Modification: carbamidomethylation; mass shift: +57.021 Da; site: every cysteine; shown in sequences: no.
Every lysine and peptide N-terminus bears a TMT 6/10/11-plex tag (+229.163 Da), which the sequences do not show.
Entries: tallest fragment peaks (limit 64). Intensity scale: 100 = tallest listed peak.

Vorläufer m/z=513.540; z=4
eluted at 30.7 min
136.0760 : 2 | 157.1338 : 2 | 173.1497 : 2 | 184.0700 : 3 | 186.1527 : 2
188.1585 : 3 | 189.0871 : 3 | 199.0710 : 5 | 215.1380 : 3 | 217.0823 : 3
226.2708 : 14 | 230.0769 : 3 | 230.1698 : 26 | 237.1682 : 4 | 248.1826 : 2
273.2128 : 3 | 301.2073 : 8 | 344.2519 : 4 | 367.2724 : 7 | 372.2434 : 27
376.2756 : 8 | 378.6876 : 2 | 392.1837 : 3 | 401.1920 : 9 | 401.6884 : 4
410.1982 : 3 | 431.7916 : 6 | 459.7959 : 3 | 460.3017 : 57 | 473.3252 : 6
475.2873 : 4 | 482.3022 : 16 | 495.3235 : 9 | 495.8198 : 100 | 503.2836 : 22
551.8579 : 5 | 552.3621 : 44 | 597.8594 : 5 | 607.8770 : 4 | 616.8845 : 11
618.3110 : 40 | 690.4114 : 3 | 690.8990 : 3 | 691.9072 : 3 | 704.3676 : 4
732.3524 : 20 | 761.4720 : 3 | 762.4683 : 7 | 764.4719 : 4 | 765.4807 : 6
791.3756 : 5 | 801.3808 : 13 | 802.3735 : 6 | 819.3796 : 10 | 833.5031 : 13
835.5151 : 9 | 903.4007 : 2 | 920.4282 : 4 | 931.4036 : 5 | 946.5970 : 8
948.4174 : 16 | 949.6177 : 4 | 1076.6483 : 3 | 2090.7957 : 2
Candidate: AAMDNSEIAGEKK (confidence 0.99)
Chemical formula: C79[13C]12H154N19[15N]3O28S; Cleavages seen: 12 of 12; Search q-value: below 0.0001; Taxon: Homo sapiens; Residues the ladder does not order: none
Fragment matches: [(189.0871, "internal-SE-CO"), (199.0710, "internal-SE-H2O"), (217.0823, "internal-SE"), (230.0769, "internal-DN"), (230.1698, "intact tag"), (273.2128, "a1"), (301.2073, "b1"), (344.2519, "a2"), (367.2724, "y2^2"), (372.2434, "b2"), (376.2756, "y1"), (431.7916, "y3^2"), (460.3017, "y4^2"), (475.2873, "a3"), (495.8198, "y5^2"), (503.2836, "b3"), (552.3621, "y6^2"), (607.8770, "y7-H2O^2"), (616.8845, "y7^2"), (618.3110, "b4"), (732.3524, "b5"), (801.3808, "b6-H2O"), (819.3796, "b6"), (931.4036, "b7-NH3")]

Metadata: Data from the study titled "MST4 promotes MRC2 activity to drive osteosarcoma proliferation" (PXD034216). Source species: Homo sapiens. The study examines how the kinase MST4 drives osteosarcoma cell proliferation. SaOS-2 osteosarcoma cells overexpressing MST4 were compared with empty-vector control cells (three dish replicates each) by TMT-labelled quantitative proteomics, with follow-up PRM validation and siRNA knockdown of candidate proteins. Recorded for this sample: strain: SaOS-2; material: osteosarcoma cells; tmt mix: MST4 overexpression and empty vector control, three replicates each. Proteins were proteolysed with trypsin. MS2 spectra: HCD, acquired on Orbitrap Fusion.